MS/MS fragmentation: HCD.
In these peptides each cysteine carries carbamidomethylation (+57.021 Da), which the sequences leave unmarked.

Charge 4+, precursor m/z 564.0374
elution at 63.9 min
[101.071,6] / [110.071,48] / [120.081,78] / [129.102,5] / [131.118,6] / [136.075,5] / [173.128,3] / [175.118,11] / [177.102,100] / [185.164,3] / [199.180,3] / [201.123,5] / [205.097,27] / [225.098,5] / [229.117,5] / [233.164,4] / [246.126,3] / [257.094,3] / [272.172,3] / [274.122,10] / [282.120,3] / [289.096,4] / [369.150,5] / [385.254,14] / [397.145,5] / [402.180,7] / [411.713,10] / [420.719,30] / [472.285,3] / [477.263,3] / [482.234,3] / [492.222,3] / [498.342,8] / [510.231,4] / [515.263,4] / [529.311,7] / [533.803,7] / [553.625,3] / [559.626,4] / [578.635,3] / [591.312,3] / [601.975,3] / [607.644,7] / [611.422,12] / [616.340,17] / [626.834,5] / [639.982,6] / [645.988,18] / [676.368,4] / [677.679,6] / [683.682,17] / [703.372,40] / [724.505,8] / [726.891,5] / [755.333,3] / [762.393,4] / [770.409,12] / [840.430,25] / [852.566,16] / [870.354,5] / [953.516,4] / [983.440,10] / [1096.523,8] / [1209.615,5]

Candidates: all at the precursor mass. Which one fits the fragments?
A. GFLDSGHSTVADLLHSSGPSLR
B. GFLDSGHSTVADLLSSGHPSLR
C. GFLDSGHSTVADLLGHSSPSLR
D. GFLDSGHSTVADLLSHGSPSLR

Option A: GFLDSGHSTVADLLHSSGPSLR.

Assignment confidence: very high, 98%
Marked peaks:
Imm-H: 110.071
Imm-F: 120.081
TV-CO internal: 173.128
y1: 175.118
a2: 177.102
TV internal: 201.123
b2: 205.097
HS internal: 225.098
LD internal: 229.117
SGH internal: 282.120
SGHS internal: 369.150
DSGH internal: 397.145
y8-H2O²⁺: 411.713
y8²⁺: 420.719
y4: 472.285
y9²⁺: 477.263
y5: 529.311
y10²⁺: 533.803
y16³⁺: 559.626
y17³⁺: 578.635
y11²⁺: 591.312
y18³⁺: 607.644
y6: 616.340
y12²⁺: 626.834
y19³⁺: 645.988
y13²⁺: 676.368
y20³⁺: 683.682
y7: 703.372
y14²⁺: 726.891
y15²⁺: 770.409
y8: 840.430
y9: 953.516
Probably co-isolated: ICQLLIPLR/2 at m/z 563.34, with b2 274.122, y3 385.254, b3 402.180, y4 498.342, b4 515.263, y5 611.422, y6 724.505, y7 852.566